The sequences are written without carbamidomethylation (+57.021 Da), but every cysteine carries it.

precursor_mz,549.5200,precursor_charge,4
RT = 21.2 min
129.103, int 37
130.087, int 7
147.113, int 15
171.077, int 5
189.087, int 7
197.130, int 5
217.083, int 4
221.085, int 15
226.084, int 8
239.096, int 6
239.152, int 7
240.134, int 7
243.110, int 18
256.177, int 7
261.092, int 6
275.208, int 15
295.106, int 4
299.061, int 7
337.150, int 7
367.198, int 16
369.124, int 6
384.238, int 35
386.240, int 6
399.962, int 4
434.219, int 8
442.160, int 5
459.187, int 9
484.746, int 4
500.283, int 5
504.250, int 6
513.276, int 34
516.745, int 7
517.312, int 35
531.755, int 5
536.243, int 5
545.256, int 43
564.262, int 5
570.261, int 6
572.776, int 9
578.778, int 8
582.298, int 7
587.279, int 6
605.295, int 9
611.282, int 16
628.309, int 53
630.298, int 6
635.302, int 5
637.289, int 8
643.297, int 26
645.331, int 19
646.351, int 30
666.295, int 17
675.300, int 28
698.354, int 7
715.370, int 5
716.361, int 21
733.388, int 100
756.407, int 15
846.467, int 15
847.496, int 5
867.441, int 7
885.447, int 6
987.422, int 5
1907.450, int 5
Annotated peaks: y1 +K 147.113, y2 +K 275.208, y4 +NQ 517.312, y5 +E 646.351, y6 +S 733.388, y6²⁺ 367.198, y7 +I 846.467, y10²⁺ +GME 582.298, b2 +RV 256.177, b3 +Q 384.238, b4 +E 513.276, b5 +D 628.309, b6 +K 756.407, b7 +E 885.447, b8²⁺ +M(ox) 516.745, b9²⁺ +G 545.256, b11²⁺ +ME 675.300, y1-H2O 129.103, y1-NH3 130.087, y3-NH3 386.240, y4-NH3 500.283, y6-H2O 715.370, y6-NH3 716.361, b2-NH3 239.152, b5-NH3 611.282, b7-H2O 867.441, b7-H2O²⁺ 434.219, b9-H2O²⁺ 536.243, b11-H2O²⁺ 666.295, int(SE-CO) 189.087, int(SE) 217.083, int(NQ) 243.110, int(ME) 261.092, int(SENQ) 459.187
Assignment: RVQEDKEM(ox)GMEISENQKK
Reliability: 99%
Mods: oxidation on M8; Chemical formula: C88H151N27O34S2; Monoisotopic mass: 2194.0358 Da; Mass error: +6.9 ppm; Protein's organism: Homo sapiens; Precursor neutral mass: 2194.051 Da

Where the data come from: This sample is of Homo sapiens origin. Digestion protease: trypsin. Method used for fragmentation: HCD.